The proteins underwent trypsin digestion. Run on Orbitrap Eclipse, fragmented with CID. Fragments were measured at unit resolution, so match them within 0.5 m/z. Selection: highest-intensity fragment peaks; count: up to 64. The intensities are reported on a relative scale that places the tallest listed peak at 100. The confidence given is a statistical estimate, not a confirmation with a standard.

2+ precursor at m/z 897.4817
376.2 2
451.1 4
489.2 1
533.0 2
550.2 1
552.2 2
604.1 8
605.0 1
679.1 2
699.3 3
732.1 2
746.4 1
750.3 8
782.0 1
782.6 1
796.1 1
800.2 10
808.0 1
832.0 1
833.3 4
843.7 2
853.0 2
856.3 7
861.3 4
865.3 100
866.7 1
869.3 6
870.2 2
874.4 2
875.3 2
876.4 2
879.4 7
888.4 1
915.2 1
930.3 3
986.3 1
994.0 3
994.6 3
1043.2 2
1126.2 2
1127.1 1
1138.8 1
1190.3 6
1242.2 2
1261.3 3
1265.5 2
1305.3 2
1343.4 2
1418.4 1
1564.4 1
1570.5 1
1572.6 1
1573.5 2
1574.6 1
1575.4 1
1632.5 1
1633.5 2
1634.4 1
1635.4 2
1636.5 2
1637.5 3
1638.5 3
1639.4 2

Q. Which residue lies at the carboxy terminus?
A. It is lysine (K).

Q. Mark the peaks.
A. y1 +K[+304.2071] (451.1) | y2 +T (552.2) | y3 +F (699.3) | y4 +T (800.2) | y8 (1190.3) | b1 +[+304.2071]-A (376.2) | b3 +LD (604.1) | b6 +M[+15.9949]GA (879.4) | b6-H2O (861.3) | b3 M+1 (605.0)

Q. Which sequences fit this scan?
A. [+304.2071]-ALDM[+15.9949]GADTFTK[+304.2071]
Reliability: 99%

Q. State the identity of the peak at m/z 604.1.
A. For m/z 604.1, the assignment is b3: the first 3 residues (ALD), charge 1+.